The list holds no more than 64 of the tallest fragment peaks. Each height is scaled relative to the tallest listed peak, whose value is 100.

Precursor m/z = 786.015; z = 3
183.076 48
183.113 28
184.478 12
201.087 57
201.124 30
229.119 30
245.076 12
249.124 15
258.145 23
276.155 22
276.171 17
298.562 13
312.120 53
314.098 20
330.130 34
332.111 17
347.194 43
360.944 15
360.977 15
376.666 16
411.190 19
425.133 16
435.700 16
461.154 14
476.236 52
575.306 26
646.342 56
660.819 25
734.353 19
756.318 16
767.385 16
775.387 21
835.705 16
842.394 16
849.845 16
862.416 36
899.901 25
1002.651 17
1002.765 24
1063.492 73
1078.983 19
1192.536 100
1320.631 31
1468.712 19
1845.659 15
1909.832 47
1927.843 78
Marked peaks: 276.155: y2, 347.194: y3, 476.236: y4, 575.306: y5, 646.342: y6, 775.387: y7, 862.416: y8, 1063.492: y10, 1192.536: y11, 1320.631: y12, 660.819: y12²⁺, 734.353: y13²⁺, 842.394: y15²⁺, 899.901: y16²⁺, 1927.843: y17, 201.087: b2, 330.130: b3, 258.145: y2-H2O, 1909.832: y17-H2O, 183.076: b2-H2O, 312.120: b3-H2O, 411.190: b4-H2O, 201.124: internal-EV-CO, 229.119: internal-EV, 245.076: internal-ED, 276.171: internal-FK, 314.098: internal-EDS-H2O, 332.111: internal-EDS, 461.154: internal-EDSE
Proposed sequence: EAEVEDSEFKESNSEAVEAEK
Confidence: 99%
Alternatives: none
Modifications: none | Calculated monoisotopic mass: 2355.0238 Da | Cleavages seen: 16 of 20 | From protein: Coatomer subunit beta' (SEC27, P41811) | Species: Saccharomyces cerevisiae

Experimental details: Sample: Saccharomyces cerevisiae. Sample conditions: material: affinity pull-down eluate. Digested with trypsin. MS instrument: Orbitrap Fusion Lumos. Fragment m/z values are singly charged equivalents where a charge could be assigned, and as recorded otherwise.